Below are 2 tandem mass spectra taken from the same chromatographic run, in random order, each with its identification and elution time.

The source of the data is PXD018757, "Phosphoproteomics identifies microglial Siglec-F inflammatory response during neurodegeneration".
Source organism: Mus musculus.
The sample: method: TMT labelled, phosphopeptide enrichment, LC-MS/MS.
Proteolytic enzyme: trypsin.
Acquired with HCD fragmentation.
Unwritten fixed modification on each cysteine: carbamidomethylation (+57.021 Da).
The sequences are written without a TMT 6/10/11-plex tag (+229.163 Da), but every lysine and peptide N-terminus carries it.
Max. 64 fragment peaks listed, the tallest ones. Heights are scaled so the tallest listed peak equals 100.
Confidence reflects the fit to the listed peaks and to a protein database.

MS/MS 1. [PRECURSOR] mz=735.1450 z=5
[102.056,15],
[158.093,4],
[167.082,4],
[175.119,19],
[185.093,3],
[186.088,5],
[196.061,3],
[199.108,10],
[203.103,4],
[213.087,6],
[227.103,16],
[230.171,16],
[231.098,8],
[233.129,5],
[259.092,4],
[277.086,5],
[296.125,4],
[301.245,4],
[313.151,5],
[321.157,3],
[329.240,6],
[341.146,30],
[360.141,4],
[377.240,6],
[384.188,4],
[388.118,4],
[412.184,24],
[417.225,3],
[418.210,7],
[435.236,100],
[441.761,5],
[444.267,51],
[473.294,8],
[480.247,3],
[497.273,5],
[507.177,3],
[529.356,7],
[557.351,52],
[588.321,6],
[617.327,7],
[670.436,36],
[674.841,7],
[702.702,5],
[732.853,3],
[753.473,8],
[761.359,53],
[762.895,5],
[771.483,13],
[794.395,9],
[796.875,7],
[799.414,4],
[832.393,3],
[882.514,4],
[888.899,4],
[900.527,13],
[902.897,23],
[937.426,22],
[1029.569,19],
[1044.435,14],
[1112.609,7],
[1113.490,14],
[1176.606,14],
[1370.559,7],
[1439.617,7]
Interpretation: VDIITEEM[+15.9949]PENALPS[+79.9663]DEDDKDPNDPYR
Assignment confidence: 99%
Fragment ions: imm(E) at 102.056 | y1-NH3 at 158.093 | y1 at 175.119 | DP-CO internal at 185.093 | NA internal at 186.088 | PE-CO internal at 199.108 | TE-CO internal at 203.103 | DP internal at 213.087 | PE internal at 227.103 | whole tag at 230.171 | TE internal at 231.098 | EE internal at 259.092 | EM[+15.9949] internal at 277.086 | a1 at 301.245 | y2-NH3 at 321.157 | b1 at 329.240 | PEN internal at 341.146 | TEE internal at 360.141 | PENA internal at 412.184 | y3-H2O at 417.225 | y3-NH3 at 418.210 | y3 at 435.236 | b2 at 444.267 | DK internal at 473.294 | TEEM[+15.9949] internal at 507.177 | a3 at 529.356 | b3 at 557.351 | DDK internal at 588.321 | y8²⁺ at 617.327 | b4 at 670.436 | y9²⁺ at 674.841 | b5-H2O at 753.473 | y6 at 761.359 | b5 at 771.483 | y11²⁺ at 796.875 | b6-H2O at 882.514 | y13-H3PO4²⁺ at 888.899 | b6 at 900.527 | y14-H3PO4²⁺ at 937.426 | b7 at 1029.569 | b8-CH4SO at 1112.609 | b8 at 1176.606
Recorded at 110.6 min

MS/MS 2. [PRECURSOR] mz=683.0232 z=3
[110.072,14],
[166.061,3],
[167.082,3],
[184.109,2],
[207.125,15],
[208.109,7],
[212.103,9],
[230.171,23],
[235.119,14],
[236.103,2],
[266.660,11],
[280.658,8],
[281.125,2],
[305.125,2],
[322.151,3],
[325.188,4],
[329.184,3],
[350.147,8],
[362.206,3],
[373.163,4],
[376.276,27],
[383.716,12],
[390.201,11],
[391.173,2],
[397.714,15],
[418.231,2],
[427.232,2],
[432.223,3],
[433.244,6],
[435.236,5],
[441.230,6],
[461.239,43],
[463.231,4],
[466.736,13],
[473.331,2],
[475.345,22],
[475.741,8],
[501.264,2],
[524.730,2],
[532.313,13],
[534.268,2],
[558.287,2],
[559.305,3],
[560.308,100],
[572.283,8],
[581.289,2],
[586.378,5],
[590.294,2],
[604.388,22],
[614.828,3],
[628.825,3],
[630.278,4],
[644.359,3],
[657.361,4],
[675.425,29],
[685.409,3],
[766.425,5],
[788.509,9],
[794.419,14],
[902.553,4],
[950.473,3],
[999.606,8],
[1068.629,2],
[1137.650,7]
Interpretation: CAVPHSS[+79.9663]PNLAEVK
Assignment confidence: 90%
Not ruled out: CAVPHS[+79.9663]SPNLAEVK, 5%
Fragment ions, taking the likeliest candidate: imm(H) at 110.072 | PN-CO internal at 184.109 | PH-CO internal at 207.125 | PN internal at 212.103 | whole tag at 230.171 | PH internal at 235.119 | PHS internal at 322.151 | PNL internal at 325.188 | a1 at 362.206 | y1 at 376.276 | b1 at 390.201 | b5²⁺ at 397.714 | b6-H2O²⁺ at 432.223 | a2 at 433.244 | b6²⁺ at 441.230 | b2 at 461.239 | y2 at 475.345 | b7-H3PO4²⁺ at 475.741 | b7²⁺ at 524.730 | a3 at 532.313 | b3 at 560.308 | b9-H3PO4²⁺ at 581.289 | y3-H2O at 586.378 | y3 at 604.388 | b9²⁺ at 630.278 | b4 at 657.361 | y4 at 675.425 | a5 at 766.425 | y5 at 788.509 | b5 at 794.419 | y6 at 902.553 | b7-H3PO4 at 950.473 | y7 at 999.606 | y8-H3PO4 at 1068.629
Recorded at 77.6 min